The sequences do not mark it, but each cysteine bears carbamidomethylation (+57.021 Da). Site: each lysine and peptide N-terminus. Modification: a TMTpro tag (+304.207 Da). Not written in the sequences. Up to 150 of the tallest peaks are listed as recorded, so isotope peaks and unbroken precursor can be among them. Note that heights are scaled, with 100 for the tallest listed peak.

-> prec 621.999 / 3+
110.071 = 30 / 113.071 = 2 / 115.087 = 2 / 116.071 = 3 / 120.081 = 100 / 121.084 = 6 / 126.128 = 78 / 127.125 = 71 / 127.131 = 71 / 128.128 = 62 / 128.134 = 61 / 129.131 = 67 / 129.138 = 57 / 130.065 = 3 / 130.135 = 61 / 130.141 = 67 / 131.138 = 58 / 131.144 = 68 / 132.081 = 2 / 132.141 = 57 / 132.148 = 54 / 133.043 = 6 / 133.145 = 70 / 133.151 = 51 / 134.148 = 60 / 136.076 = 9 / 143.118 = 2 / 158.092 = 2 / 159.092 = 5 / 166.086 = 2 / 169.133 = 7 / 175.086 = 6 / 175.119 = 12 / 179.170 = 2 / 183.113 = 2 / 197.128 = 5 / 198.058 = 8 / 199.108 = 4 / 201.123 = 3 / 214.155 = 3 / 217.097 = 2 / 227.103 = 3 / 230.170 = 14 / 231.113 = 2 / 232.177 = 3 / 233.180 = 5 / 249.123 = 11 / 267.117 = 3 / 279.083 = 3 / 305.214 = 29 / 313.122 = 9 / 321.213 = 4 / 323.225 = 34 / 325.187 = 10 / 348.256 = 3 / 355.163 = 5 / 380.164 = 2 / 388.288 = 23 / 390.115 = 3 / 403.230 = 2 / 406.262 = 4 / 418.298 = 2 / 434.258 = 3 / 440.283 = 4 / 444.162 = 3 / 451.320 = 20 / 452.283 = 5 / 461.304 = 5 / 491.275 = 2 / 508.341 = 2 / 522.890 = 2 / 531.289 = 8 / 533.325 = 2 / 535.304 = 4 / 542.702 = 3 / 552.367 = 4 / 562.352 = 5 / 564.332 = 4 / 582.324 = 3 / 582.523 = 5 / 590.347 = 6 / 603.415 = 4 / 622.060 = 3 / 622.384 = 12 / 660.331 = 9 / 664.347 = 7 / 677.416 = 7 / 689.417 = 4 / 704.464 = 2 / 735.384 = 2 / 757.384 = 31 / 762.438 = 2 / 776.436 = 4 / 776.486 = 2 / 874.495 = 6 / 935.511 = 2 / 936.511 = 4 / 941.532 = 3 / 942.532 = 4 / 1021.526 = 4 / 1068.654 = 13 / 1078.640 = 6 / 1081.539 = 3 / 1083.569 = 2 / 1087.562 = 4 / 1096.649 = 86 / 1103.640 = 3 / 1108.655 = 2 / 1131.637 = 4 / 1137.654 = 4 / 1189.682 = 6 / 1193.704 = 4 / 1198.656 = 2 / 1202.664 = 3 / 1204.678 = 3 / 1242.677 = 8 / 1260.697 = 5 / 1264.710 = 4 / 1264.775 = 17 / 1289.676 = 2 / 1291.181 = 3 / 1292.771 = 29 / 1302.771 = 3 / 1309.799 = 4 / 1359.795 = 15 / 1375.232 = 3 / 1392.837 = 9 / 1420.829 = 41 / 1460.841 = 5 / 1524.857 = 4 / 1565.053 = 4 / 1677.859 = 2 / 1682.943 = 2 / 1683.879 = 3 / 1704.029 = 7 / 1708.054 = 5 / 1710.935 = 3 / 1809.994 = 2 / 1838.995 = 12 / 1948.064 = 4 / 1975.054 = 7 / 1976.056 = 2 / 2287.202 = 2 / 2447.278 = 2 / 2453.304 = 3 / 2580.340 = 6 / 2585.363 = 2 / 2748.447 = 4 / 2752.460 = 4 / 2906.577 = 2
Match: TEEKPVQMM(ox)F
Posterior probability: 99%
Mods: oxidation on M9 | Calculated monoisotopic mass: 1862.9767 Da | Matched intensity: 71% | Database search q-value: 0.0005 | Protein: Serpin B6 (Serpinb6a, A0ABK0LM84) | Taxon: Rattus norvegicus | Neutral mass: 1862.975 Da | Peptide ends: one end was not made by the enzyme | Stretches of unproven order: none
Annotation: 120.08 -> imm(F), 1096.65 -> b4, 126.13 -> tag reporter, 127.13 -> tag reporter, 127.13 -> tag reporter, 133.15 -> tag reporter, 131.14 -> tag reporter, 130.14 -> tag reporter, 129.13 -> tag reporter, 128.13 -> tag reporter, 128.13 -> tag reporter, 130.14 -> tag reporter, 134.15 -> tag reporter, 131.14 -> tag reporter, 132.14 -> tag reporter, 129.14 -> tag reporter, 132.15 -> tag reporter, 133.15 -> tag reporter, 1420.83 -> b7, 305.21 -> intact tag, 1292.77 -> b6, 1264.78 -> a6, 1068.65 -> a4, 249.12 -> y2-CH4SO, 325.19 -> PVQ internal, 1392.84 -> a7, 313.12 -> y2, 664.35 -> b3, 121.08 -> imm(F)+i, 1078.64 -> b4-H2O, 535.30 -> b2, 406.26 -> b1, 1193.70 -> b5, 776.44 -> b8²⁺, 444.16 -> y3, 166.09 -> y1, 380.16 -> y3-CH4SO

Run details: Organism of origin: Rattus norvegicus. Recorded for this sample: material: hippocampus; time: young adult (8 weeks old at start); tmt mix: ethanol gavage and water gavage rats; fraction: 24. Digestion enzyme: trypsin. Which instrument? Q Exactive HF.